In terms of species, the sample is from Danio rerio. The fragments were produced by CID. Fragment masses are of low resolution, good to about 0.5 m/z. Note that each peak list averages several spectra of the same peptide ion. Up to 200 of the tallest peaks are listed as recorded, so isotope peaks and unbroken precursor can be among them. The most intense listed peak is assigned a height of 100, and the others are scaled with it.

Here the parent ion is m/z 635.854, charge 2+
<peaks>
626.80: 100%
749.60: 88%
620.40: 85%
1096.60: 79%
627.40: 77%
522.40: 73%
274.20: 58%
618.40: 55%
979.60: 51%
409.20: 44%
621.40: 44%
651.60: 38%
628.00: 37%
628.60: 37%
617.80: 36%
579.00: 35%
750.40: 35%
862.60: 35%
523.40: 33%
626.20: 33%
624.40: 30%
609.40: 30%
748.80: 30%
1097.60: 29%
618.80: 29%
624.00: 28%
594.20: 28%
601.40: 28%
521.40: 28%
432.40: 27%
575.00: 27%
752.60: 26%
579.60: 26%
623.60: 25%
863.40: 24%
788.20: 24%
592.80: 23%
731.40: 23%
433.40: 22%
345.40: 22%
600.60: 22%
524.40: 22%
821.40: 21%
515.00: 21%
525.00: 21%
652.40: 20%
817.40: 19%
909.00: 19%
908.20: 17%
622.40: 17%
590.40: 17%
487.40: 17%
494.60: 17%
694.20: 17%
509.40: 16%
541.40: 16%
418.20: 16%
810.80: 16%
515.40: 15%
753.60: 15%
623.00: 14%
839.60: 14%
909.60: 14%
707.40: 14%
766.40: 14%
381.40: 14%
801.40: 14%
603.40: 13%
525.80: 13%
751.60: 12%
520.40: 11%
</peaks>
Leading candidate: Q(pyro)LALLETSSAVR
P(correct): 0.99
Modified residues: cyclisation to pyroglutamate on Q1 | Elemental formula: C55H95N15O19 | Monoisotopic mass: 1269.6929 Da | Share of listed intensity explained: 48% | Cleavages seen: 8 of 11 | Order not shown by the fragments: Q1-L4
Fragment annotation: p-H2O(2+) at 626.80; y7 at 749.60; y6 at 620.40; b11 at 1096.60; b5 at 522.40; y2 at 274.20; b10-H2O at 979.60; b4 at 409.20; y6 13C at 621.40; b6 at 651.60; y7 13C at 750.40; y8 at 862.60; b5 13C at 523.40; b11 13C at 1097.60; y4 at 432.40; b7 at 752.60; y8 13C at 863.40; y7-H2O at 731.40; y3 at 345.40; b6 13C at 652.40; b7 13C at 753.60; b8 at 839.60; b9-NH3 at 909.60; a4 at 381.40; y6-NH3 at 603.40